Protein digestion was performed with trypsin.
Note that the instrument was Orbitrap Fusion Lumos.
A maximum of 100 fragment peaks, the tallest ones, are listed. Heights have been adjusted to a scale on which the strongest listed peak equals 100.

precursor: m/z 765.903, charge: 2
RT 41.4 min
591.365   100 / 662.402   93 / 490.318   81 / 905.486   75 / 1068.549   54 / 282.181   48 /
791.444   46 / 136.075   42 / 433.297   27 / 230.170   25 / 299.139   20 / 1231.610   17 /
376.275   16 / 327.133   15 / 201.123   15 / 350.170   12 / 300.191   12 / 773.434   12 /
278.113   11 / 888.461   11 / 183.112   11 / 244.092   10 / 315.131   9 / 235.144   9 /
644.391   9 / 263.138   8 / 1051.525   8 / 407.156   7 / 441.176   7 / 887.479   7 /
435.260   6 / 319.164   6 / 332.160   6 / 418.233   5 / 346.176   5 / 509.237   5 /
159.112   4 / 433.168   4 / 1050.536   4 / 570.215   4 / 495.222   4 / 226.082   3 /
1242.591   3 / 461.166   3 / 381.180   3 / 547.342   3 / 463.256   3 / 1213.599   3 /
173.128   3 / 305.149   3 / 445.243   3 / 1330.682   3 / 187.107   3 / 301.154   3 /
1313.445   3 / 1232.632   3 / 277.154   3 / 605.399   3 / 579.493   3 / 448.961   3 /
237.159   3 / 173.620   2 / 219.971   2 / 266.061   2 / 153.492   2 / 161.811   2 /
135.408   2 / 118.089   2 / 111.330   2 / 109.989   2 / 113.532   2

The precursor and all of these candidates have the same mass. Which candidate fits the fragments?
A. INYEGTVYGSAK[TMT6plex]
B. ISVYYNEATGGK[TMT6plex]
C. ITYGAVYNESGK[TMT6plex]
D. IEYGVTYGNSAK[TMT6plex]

B (ISVYYNEATGGK[TMT6plex]).

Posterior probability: 99%
Explained peaks: [(136.075, "immonium Y"), (159.112, "internal SV-CO"), (173.128, "a2"), (183.112, "b2-H2O"), (187.107, "internal SV"), (201.123, "b2"), (226.082, "internal NE-H2O"), (230.170, "cleaved tag"), (235.144, "internal VY-CO"), (244.092, "internal NE"), (263.138, "internal VY"), (278.113, "internal YN"), (282.181, "b3-H2O"), (299.139, "internal YY-CO"), (300.191, "b3"), (315.131, "internal NEA"), (327.133, "internal YY"), (332.160, "internal SVY-H2O"), (350.170, "internal SVY"), (376.275, "y1"), (407.156, "internal YNE"), (433.297, "y2"), (435.260, "a4"), (441.176, "internal YYN"), (445.243, "b4-H2O"), (463.256, "b4"), (490.318, "y3"), (570.215, "internal YYNE"), (591.365, "y4"), (644.391, "y5-H2O"), (662.402, "y5"), (773.434, "y6-H2O"), (791.444, "y6"), (887.479, "y7-H2O"), (888.461, "y7-NH3"), (905.486, "y7"), (1050.536, "y8-H2O"), (1051.525, "y8-NH3"), (1068.549, "y8"), (1213.599, "y9-H2O"), (1231.610, "y9"), (1330.682, "y10")]